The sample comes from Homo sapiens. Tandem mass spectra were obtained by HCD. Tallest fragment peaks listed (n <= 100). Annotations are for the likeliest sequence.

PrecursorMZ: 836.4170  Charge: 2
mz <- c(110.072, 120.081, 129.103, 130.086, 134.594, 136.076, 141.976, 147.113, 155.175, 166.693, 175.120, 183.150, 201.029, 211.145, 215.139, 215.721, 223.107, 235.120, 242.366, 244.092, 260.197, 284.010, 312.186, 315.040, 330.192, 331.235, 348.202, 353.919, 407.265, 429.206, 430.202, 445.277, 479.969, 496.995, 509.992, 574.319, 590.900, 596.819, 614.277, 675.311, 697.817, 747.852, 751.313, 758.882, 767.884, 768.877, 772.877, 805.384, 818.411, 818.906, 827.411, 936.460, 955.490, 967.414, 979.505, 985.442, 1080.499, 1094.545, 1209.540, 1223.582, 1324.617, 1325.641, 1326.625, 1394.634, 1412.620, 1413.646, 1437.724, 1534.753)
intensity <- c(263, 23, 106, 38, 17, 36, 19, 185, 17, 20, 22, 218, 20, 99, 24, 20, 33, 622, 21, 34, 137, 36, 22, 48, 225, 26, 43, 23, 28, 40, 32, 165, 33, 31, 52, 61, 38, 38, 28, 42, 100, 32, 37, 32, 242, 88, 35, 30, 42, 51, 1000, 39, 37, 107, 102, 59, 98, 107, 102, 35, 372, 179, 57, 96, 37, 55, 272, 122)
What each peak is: {"y1": 147.11, "y2": 260.20, "y3": 331.24, "y4": 445.28, "y5": 574.32, "y8": 979.51, "y9": 1094.55, "y10": 1223.58, "y11": 1324.62, "y12": 1437.72, "y13": 1534.75, "y13 2+": 767.88, "b2": 235.12, "b3": 348.20, "b8": 985.44, "b10 2+": 614.28, "b12": 1412.62, "y1-H2O": 129.10, "y1-NH3": 130.09, "y13-H2O 2+": 758.88, "b3-H2O": 330.19, "b6-H2O": 675.31, "b8-H2O": 967.41, "b9-H2O": 1080.50, "b10-H2O": 1209.54, "b12-H2O": 1394.63, "b12-H2O 2+": 697.82, "prec-H2O 2+": 827.41, "internal-PI-CO": 183.15, "internal-PI": 211.15, "internal-IT": 215.14, "internal-EN": 244.09, "immonium H": 110.07, "immonium Y": 136.08}
Best hit: HPITEDEYLENALK
Certainty: high
Other candidates: n/a
Modifications: none | Monoisotopic mass: 1670.8152 Da | Precursor error: +2.6 ppm | Cleavages seen: 12 of 13 | Precursor neutral mass: 1670.819 Da | Stretches of unproven order: E7-Y8